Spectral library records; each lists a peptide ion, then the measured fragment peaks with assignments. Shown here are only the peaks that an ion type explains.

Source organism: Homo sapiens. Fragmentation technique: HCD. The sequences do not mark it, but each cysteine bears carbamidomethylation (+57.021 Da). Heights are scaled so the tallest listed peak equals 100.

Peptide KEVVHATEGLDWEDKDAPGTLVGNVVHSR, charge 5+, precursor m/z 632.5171
BEGIN PEAKS
110.071 [18] = immonium H
175.119 [16] = y1+
200.107 [12] = y3++
203.102 [38] = int(TE-CO)
215.138 [19] = int(TL)
231.097 [21] = int(TE)
238.118 [26] = int(PGT-H2O)
256.129 [16] = int(PGT)
262.151 [17] = y2+
297.173 [24] = b5++
299.175 [12] = y5++
384.707 [12] = y7++
399.209 [54] = y3+
434.237 [15] = y8++
456.282 [14] = b4+
498.277 [100] = y4+
532.789 [15] = b10++
590.302 [33] = b11++
593.345 [18] = b5+
597.346 [50] = y5+
618.350 [29] = y12++
628.916 [19] = parent-H2O^5
629.116 [28] = parent-NH3^5
683.352 [13] = b12++
711.390 [17] = y6+
727.010 [21] = b20+++
751.380 [14] = y7-NH3+
768.410 [94] = y7+
805.371 [14] = b14++
850.457 [13] = y8-NH3+
867.481 [37] = y8+
918.440 [12] = b16-NH3++
962.455 [41] = b17++
1039.488 [12] = b19++
1081.006 [25] = b20-H2O++
1090.011 [38] = b20++
END PEAKS
Certainty: 90%

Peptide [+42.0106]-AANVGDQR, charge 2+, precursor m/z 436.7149
BEGIN PEAKS
112.087 [2] = immonium R-NH3
114.055 [18] = b1+
158.092 [7] = y1-NH3+
167.081 [2] = b2-H2O+
175.119 [18] = y1+
185.092 [23] = b2+
186.087 [45] = int(AN)
186.123 [14] = int(NV-CO)
214.119 [4] = int(NV)
271.139 [4] = a3+
285.166 [3] = y2-H2O+
286.150 [10] = y2-NH3+
299.135 [21] = b3+
303.177 [100] = y2+
398.205 [3] = b4+
401.178 [2] = y3-NH3+
418.204 [6] = y3+
458.199 [4] = y4-NH3+
475.226 [58] = y4+
574.294 [21] = y5+
671.309 [13] = y6-NH3+
688.335 [16] = y6+
742.346 [16] = y7-NH3+
759.372 [5] = y7+
END PEAKS
Certainty: 99%

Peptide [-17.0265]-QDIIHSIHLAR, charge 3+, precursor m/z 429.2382
BEGIN PEAKS
173.128 [10] = int(SI-CO)
175.119 [31] = y1+
199.180 [26] = int(II-CO)
201.123 [12] = int(SI)
225.098 [23] = int(HS)
227.175 [6] = int(II)
228.145 [11] = y2-H2O+
246.155 [23] = y2+
248.653 [40] = y4++
251.150 [30] = int(IH)
312.155 [12] = a3+
316.190 [5] = y8+++
320.172 [6] = int(IHS-H2O)
338.183 [18] = int(IHS)
348.712 [21] = y6++
353.885 [6] = y9+++
359.240 [55] = y3+
408.236 [29] = y7-H2O++
417.240 [100] = y7++
464.239 [6] = b8++
473.780 [16] = y8++
496.299 [43] = y4+
562.297 [6] = a5+
590.300 [5] = b5+
609.383 [29] = y5+
659.317 [13] = b6-H2O+
677.327 [10] = b6+
696.415 [76] = y6+
772.400 [6] = b7-H2O+
833.480 [6] = y7+
END PEAKS
Certainty: 99%